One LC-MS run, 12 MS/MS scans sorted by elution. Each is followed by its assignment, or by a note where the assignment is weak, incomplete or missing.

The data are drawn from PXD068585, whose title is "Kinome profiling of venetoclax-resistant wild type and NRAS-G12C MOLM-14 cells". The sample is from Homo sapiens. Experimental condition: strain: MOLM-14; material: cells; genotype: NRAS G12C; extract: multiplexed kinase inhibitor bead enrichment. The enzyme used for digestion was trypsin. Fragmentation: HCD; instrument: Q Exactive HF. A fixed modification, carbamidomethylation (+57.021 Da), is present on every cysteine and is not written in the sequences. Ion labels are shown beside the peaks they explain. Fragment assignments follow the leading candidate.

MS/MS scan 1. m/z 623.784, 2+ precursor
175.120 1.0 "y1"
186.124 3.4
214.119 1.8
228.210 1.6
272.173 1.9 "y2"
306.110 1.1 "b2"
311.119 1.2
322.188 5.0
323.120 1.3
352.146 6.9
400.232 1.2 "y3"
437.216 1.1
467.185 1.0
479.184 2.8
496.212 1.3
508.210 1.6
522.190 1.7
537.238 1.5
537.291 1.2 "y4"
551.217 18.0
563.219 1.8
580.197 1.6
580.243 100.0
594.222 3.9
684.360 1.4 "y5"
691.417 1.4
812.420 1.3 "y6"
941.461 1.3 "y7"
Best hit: DW[Trp->Kynurenin]EQFHQPR, weak

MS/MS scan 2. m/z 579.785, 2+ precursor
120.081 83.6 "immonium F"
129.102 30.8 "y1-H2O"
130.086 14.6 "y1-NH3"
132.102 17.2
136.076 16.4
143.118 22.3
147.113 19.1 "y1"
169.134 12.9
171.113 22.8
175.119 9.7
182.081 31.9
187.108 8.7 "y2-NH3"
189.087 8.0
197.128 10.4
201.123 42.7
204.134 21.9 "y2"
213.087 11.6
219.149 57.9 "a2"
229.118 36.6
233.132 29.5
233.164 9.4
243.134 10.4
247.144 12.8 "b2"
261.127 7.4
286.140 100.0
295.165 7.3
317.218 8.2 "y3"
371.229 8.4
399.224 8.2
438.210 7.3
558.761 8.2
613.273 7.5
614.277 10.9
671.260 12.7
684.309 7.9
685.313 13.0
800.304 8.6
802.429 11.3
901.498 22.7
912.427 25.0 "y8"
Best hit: FVTDIDELGK with a sodium ion in place of a proton (+21.982 Da); the site is not settled, weak

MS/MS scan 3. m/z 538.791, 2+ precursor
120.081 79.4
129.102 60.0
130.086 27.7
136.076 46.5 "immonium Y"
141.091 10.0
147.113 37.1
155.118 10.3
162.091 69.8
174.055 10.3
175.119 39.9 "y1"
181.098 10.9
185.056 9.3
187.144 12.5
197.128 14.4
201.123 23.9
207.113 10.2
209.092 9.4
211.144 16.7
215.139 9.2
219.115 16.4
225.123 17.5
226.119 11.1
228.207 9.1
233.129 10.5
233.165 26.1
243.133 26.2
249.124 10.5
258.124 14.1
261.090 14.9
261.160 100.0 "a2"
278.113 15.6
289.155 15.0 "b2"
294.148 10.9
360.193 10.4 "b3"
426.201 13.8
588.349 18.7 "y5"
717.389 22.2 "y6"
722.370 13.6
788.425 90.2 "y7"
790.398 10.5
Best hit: [Delta:H(2)C(2)]-VYAEVNSLR, moderate

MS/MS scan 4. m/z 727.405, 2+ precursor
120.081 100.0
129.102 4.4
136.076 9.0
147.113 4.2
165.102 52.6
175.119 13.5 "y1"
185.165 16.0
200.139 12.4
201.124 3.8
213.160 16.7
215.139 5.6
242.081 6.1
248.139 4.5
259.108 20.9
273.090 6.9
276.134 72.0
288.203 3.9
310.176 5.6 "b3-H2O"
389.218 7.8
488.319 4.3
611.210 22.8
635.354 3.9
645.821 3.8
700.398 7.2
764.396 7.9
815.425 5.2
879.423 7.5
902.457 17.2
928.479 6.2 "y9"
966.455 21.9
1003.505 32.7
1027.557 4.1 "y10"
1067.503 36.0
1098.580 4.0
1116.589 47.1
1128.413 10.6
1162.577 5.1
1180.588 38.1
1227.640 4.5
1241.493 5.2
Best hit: [Delta:H(2)C(2)]-VTTVVATLGQGPER, very weak

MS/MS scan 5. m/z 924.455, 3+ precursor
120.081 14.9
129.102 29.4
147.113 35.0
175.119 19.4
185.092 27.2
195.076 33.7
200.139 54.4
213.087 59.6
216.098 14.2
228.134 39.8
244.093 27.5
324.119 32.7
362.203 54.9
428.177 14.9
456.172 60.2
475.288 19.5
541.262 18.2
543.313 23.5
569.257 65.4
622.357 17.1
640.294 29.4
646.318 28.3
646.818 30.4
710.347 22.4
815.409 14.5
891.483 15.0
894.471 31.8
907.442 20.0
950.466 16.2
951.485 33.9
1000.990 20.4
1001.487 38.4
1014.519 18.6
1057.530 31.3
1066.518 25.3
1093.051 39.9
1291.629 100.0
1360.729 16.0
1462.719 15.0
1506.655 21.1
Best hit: no reliable match

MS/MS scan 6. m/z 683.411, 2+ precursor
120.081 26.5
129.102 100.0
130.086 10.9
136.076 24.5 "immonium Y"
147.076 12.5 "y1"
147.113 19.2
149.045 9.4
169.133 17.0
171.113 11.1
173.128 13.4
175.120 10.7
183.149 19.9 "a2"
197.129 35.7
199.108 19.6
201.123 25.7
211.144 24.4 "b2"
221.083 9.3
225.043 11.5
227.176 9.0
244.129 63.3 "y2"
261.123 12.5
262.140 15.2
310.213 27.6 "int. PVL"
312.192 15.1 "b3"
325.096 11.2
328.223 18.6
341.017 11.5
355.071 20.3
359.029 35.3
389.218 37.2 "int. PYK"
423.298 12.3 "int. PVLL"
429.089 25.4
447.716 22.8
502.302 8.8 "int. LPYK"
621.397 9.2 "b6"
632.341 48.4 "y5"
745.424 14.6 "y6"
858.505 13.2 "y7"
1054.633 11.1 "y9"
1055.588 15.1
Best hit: LPTPVLLPYKPQ, very strong
From protein: MMS19 nucleotide excision repair protein homolog (MMS19, Q96T76)
Location: 984-995

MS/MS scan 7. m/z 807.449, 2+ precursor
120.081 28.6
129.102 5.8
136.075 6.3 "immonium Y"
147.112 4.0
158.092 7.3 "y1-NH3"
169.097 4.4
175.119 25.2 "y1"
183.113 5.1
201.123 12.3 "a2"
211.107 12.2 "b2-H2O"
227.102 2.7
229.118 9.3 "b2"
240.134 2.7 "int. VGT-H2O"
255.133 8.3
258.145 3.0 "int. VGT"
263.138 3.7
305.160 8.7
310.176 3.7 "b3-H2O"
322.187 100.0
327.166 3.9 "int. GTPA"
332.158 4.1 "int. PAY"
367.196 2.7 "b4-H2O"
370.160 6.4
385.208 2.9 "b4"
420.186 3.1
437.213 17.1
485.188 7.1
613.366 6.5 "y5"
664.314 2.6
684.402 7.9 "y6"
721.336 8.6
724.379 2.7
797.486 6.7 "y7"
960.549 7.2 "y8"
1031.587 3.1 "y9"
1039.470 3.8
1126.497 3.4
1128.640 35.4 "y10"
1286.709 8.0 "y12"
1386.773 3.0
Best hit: [Acetyl]-SVVGTPAYLAPEVLR, strong

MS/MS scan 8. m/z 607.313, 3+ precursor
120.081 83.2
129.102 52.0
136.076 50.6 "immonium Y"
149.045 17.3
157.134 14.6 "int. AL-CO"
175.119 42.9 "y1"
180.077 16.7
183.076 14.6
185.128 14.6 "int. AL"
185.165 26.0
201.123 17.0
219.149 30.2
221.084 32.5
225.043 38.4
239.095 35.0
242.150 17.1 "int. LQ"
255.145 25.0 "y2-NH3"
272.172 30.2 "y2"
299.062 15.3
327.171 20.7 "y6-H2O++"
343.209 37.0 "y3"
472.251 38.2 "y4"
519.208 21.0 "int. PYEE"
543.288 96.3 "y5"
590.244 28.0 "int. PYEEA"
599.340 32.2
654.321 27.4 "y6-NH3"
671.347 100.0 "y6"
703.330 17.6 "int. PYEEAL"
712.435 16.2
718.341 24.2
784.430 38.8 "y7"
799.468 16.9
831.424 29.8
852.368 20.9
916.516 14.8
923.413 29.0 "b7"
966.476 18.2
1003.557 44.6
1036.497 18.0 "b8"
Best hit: [Acetyl]-YKPYEEALLQAEAPR, moderate

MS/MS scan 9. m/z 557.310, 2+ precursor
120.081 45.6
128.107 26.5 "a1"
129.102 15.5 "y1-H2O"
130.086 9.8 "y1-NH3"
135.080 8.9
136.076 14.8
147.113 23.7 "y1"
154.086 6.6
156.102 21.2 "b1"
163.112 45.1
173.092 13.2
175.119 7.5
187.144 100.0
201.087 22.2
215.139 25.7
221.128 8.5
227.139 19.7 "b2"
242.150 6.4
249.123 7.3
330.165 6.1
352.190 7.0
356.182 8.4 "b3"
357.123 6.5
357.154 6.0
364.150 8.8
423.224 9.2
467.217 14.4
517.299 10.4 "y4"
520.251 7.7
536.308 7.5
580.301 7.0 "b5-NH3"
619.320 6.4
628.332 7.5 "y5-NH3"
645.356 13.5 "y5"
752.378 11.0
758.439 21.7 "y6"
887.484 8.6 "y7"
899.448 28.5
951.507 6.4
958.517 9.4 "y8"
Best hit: [Acetyl]-LAELQEQLK, strong

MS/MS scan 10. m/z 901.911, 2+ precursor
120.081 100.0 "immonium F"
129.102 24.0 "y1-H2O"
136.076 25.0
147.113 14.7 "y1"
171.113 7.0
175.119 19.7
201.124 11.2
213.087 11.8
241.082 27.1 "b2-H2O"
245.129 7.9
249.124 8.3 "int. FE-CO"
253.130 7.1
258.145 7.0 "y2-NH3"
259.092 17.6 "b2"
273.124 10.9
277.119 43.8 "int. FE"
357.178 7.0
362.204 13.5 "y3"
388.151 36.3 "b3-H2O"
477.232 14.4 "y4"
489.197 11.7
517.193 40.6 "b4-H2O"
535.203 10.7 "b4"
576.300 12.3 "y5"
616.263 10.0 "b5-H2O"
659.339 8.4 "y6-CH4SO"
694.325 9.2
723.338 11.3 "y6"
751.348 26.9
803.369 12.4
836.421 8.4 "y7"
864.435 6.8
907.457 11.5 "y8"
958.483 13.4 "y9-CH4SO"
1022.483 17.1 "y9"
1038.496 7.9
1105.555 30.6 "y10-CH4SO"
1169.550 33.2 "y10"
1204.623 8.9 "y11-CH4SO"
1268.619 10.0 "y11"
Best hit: [Acetyl]-TDFEVFDALM[Oxidation]VDSQK, weak

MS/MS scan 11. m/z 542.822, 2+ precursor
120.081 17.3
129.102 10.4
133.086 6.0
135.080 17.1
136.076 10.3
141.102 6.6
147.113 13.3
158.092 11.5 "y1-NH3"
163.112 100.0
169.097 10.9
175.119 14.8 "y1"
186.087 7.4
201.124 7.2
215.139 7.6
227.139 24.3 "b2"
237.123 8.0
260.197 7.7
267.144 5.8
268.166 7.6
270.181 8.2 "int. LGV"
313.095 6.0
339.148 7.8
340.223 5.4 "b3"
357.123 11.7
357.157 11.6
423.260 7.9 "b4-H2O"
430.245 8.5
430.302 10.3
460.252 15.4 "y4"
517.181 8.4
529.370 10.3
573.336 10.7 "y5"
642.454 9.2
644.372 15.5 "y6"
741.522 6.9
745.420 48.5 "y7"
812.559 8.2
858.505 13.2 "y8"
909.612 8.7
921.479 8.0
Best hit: [Acetyl]-AIITALGVER, strong
From protein: Stalled ribosome sensor GCN1 (GCN1, Q92616)
Location: 1872-1881

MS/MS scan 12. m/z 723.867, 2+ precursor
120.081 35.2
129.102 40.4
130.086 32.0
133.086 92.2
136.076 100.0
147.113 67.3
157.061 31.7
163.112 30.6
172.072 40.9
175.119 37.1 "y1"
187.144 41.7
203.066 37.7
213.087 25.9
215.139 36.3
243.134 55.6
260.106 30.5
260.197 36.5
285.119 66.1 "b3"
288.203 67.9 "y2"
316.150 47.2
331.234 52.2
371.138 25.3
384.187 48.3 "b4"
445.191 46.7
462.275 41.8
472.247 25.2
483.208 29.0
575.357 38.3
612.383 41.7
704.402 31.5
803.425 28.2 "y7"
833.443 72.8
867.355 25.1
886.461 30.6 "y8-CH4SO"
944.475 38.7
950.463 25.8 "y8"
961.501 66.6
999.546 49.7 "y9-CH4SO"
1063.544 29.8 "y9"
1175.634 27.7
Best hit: [Acetyl]-AGNVLM[Oxidation]TLEGDIR, strong
From protein: Serine/threonine-protein kinase 10 (STK10, O94804)
Location: 160-172